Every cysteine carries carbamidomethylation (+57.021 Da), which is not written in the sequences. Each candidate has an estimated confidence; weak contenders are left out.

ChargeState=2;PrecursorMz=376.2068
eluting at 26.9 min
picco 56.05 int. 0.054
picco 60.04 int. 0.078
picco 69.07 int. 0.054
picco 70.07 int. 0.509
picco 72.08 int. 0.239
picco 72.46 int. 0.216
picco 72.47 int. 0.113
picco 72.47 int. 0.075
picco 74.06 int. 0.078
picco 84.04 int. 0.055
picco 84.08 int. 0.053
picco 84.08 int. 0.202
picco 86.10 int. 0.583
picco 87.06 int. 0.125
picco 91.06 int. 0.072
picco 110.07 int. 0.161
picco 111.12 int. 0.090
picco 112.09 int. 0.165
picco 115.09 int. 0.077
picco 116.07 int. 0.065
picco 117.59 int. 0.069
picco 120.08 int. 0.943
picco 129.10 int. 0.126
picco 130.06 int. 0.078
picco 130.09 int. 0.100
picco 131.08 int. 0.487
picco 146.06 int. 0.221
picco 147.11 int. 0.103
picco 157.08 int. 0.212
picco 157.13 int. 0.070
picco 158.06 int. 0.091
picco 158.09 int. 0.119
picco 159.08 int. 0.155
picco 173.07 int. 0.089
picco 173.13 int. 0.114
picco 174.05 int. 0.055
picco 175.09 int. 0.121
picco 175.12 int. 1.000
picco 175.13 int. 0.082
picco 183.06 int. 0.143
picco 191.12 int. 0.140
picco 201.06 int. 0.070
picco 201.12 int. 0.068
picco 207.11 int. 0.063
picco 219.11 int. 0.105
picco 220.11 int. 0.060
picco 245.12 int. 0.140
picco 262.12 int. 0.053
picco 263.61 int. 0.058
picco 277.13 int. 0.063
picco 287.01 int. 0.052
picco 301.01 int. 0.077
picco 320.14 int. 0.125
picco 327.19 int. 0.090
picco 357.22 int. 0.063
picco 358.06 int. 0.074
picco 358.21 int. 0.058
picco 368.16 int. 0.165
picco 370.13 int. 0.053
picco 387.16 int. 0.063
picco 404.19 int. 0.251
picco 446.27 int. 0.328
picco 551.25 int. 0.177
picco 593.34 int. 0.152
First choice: SAFALSR
Est. probability: 0.60
Alternative assignments: GTFSAIR - 0.10
Ions assigned (top candidate):
60.04 → a1
86.10 → imm. L/I
112.09 → imm. R-NH3
120.08 → imm. F
131.08 → a2
158.09 → y1-NH3
159.08 → b2
173.13 → int(LS-CO)
175.12 → y1
191.12 → int(AF-CO)
201.12 → int(LS)
219.11 → int(AF)
245.12 → y2-NH3
357.22 → y3-H2O
358.21 → y3-NH3
446.27 → y4
593.34 → y5

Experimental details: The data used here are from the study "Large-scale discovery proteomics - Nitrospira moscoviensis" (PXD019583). Source species: Nitrospira moscoviensis. Experimental condition: run type: fraction series; strain: M-1; genome: NZ_CP011801.1; material: cells; medium: NOB mineral salts medium with nitrite; setting: membrane bioreactor, steady state; extract: soluble protein fraction, high pH reversed-phase fractionated; fraction: high pH fraction 5. The sample was digested using trypsin. Instrument = Q Exactive.